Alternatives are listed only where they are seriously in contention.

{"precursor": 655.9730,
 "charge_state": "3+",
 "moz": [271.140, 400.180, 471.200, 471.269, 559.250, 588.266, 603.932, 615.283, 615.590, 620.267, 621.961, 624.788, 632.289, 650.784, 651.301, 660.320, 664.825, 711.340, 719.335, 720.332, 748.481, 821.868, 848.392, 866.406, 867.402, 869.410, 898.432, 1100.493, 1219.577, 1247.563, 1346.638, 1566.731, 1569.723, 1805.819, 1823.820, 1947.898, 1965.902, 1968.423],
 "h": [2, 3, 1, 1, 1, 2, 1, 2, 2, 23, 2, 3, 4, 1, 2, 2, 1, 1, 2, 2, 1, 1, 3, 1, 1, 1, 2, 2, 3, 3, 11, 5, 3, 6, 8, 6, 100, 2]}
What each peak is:
- 271.140: b3
- 400.180: b4
- 615.283: b10-H2O++
- 620.267: y5
- 632.289: y15+++
- 719.335: y6
- 848.392: y13++
- 866.406: y7
- 898.432: b7
- 1100.493: b9
- 1219.577: a10
- 1247.563: b10
- 1346.638: b11
- 1566.731: y12
- 1805.819: y14-H2O
- 1823.820: y14
- 1965.902: precursor
Sequences that fit: {"AAQEFK[+86.0368]HDSFVPC[+57.0215]SEK": "40%"}
Neutral mass: 1964.897 Da

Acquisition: The sample was obtained from Mus musculus. Recorded for this sample: material: kidney. Protease used: trypsin. Instrument used: timsTOF Pro. The peak lists were processed by MaxQuant, which moves fragments of known charge to their 1+ m/z.